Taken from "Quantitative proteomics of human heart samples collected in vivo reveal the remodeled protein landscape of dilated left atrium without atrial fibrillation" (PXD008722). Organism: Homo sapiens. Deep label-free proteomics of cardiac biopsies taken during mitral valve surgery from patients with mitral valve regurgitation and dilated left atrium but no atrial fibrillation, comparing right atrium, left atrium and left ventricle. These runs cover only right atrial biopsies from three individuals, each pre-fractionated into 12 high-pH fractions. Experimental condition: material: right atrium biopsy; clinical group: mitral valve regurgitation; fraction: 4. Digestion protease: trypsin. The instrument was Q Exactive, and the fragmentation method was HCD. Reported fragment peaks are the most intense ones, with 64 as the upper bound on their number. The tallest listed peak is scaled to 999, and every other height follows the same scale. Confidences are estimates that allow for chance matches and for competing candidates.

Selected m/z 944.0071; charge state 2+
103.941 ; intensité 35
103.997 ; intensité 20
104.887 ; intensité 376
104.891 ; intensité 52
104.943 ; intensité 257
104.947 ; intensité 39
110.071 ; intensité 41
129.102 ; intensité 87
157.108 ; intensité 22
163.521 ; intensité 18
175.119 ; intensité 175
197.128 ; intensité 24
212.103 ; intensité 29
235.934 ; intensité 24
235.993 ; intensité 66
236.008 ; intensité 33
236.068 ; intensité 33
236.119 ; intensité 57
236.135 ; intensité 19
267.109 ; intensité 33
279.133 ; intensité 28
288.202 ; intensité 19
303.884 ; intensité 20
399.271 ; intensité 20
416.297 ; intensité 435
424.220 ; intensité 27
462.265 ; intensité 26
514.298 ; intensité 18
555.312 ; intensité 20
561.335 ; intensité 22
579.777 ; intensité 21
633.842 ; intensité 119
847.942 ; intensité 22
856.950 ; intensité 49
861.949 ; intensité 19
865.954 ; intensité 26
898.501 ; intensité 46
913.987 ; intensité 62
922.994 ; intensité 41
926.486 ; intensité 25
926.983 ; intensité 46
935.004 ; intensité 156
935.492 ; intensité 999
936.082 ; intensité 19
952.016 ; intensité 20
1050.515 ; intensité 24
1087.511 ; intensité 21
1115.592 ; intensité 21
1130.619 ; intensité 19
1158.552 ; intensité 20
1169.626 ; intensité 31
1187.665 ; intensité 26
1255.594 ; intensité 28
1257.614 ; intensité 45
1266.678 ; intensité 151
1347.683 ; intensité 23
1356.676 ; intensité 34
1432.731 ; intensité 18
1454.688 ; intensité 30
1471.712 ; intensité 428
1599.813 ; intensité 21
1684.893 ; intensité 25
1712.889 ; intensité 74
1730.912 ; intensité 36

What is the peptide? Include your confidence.
1) RAAQLC(+57.02)GAGMAAVVDKIR: 99%

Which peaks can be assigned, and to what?
157.108  y1-H2O
175.119  y1
288.202  y2
399.271  y3-NH3
416.297  y3
514.298  y4-NH3
579.777  b12++
847.942  b17-H2O++
856.950  b17++
865.954  y17++
935.004  precursor-H2O++
935.492  precursor-NH3++
1087.511  b11
1158.552  b12
1187.665  y12
1257.614  b13
1347.683  y13
1356.676  b14
1454.688  b15-NH3
1471.712  b15
1599.813  b16
1684.893  a17
1712.889  b17
1730.912  y17

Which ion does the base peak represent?
The peak at m/z 935.492 is precursor-NH3++: the whole peptide after loss of ammonia.

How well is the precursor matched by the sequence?
The computed m/z is 944.0062; the error is therefore +0.9 ppm.

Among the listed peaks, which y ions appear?
y1, y2, y3, y12, y13 and y17.

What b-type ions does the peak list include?
b11, b12, b13, b14, b15, b16 and b17.